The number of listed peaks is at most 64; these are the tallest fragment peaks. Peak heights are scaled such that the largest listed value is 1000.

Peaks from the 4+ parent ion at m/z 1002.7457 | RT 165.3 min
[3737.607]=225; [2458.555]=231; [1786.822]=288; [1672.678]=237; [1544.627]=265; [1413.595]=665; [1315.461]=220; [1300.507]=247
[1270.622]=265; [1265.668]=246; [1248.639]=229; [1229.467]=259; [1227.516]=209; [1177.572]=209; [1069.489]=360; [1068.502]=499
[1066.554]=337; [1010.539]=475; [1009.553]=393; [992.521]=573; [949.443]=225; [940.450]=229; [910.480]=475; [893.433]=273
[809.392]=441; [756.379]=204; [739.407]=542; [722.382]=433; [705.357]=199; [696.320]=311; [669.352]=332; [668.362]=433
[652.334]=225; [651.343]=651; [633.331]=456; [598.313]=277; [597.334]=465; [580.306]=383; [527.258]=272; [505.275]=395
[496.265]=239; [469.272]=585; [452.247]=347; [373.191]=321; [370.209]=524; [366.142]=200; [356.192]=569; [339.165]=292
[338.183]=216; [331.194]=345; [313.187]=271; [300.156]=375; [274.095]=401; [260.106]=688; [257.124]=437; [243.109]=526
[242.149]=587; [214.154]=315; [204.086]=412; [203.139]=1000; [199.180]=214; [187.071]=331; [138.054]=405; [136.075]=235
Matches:
  QNLLQAAGNVGQASGELLQQIGESDTDPHFQDALMQLA (very likely)
Mods: none | Formula: C170H271N49O61S | Explained intensity: 57% | Bonds covered: 13 of 37 | Protein match: Talin-1 (TLN1, Q9Y490) | Species: Homo sapiens | Specificity: one end was not made by the enzyme
Fragment annotation:
187.07	int GE
203.14	y2
214.15	int LQ-CO
242.15	int LQ
243.11	b2
257.12	int QQ
260.11	int MQ
300.16	int GEL
313.19	y3-H2O
331.19	y3
338.18	b3-H2O
339.17	b3-NH3
356.19	b3
370.21	int LQQ
373.19	int LMQ
452.25	b4-NH3
469.27	b4
580.31	b5-NH3
597.33	b5
651.34	b6-NH3
668.36	b6
722.38	b7-NH3
739.41	b7
893.43	b9-NH3
910.48	b9
992.52	b10-NH3
1009.55	b10
1066.55	b11
1248.64	b13-NH3
1265.67	b13
1270.62	y11

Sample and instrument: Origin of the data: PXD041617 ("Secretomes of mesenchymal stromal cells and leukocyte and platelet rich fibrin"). Taxonomy: Homo sapiens. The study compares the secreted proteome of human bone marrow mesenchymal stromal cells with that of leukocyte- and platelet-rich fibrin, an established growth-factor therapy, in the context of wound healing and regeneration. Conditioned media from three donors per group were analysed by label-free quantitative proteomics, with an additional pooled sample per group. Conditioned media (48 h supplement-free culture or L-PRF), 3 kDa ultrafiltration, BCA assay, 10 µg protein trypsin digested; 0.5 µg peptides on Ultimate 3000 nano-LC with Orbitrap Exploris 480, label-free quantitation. Sample conditions: material: L-PRF conditioned medium; extract: conditioned medium, 3 kDa ultrafiltration. The proteins had been digested by trypsin. For these spectra the fragmentation method was HCD.